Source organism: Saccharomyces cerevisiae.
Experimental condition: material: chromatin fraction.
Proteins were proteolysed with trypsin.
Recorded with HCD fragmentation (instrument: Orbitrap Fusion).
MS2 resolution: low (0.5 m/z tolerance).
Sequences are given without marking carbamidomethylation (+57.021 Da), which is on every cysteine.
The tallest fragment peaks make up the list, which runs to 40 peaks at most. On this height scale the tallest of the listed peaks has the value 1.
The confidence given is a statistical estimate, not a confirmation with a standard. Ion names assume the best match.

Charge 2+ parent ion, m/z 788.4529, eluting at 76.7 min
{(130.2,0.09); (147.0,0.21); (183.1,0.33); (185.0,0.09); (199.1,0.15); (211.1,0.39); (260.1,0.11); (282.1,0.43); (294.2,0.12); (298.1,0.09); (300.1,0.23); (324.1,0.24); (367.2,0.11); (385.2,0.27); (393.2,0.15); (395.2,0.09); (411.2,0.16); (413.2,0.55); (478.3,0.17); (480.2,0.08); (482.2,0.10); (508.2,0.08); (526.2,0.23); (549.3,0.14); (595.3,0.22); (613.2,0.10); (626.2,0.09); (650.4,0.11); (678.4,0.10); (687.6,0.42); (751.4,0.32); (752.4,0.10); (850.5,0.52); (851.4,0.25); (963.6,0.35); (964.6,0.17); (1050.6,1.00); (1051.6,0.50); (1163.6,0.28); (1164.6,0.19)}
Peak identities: y1 +K 147.0, y2 +F 294.2, y4 +AL 478.3, y5 +A 549.3, y6 +T 650.4, y7 +T 751.4, y8 +V 850.5, y9 +I 963.6, y9++ 482.2, y10 +S 1050.6, y11 +L 1163.6, y13++ +PL 687.6, b3 +DSP 300.1, b4 +L 413.2, b5 +L 526.2, b6 +S 613.2, y7-H2O++ 367.2, y13-H2O++ 678.4, b2-H2O 185.0, b3-H2O 282.1, b4-H2O 395.2, b5-H2O 508.2, b6-H2O 595.3, a4 385.2, y7 isotope 752.4, y8 isotope 851.4, y9 isotope 964.6, y10 isotope 1051.6, y11 isotope 1164.6
Match: DSPLLSIVTTAALFK (almost certain)
Chemical formula: C73H122N16O22
Precursor error: -0.5 ppm
Matched intensity: 80%
Cleavages seen: 12 of 14
Observed mass: 1574.891 Da
Order not shown by the fragments: D1-S2, A12-L13